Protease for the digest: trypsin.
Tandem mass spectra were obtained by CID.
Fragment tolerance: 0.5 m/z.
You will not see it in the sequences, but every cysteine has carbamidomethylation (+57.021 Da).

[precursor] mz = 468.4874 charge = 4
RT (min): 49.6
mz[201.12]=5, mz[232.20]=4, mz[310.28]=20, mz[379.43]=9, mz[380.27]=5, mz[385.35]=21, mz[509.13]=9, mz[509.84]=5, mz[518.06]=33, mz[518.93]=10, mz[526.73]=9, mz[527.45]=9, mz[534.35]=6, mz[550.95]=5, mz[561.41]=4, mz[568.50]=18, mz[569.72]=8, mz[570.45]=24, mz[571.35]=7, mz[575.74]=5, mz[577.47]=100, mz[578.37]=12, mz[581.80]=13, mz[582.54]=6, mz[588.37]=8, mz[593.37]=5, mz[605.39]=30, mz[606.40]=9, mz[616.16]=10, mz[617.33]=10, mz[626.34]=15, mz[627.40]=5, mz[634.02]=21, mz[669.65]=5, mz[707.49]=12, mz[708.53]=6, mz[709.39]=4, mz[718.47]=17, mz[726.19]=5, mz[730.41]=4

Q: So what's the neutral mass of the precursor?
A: It comes to 1869.920 Da, via (m/z − 1.00728) × 4.

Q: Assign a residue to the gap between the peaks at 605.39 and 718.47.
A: The gap equals 113.08 and corresponds to leucine or isoleucine (L/I), which has a residue mass of 113.08.

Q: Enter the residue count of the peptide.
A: 16 residues in total.

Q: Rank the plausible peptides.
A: KYELAITQGHHTMEGR
Est. probability: 99%

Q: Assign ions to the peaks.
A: 577.47 = y10++, 605.39 = b5+, 634.02 = y11++, 385.35 = y10+++, 718.47 = b6+, 581.80 = y15+++, 526.73 = y9++, 606.40 = b5+ M+1, 588.37 = b5-NH3+, 534.35 = b4+, 669.65 = y12++, 726.19 = y13++, 593.37 = y5+, 730.41 = y6+, 232.20 = y2+

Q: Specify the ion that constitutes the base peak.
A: The ion at m/z 577.47 is y10++, corresponding to the last 10 residues (TQGHHTMEGR), charge 2+.

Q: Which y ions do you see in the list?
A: y2, y5, y6, y9, y10, y11, y12, y13 and y15.

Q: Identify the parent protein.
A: Molybdopterin oxidoreductase (B9G79_10835, A0A1Z3N9A3, Bdellovibrio bacteriovorus), residues 744 to 759.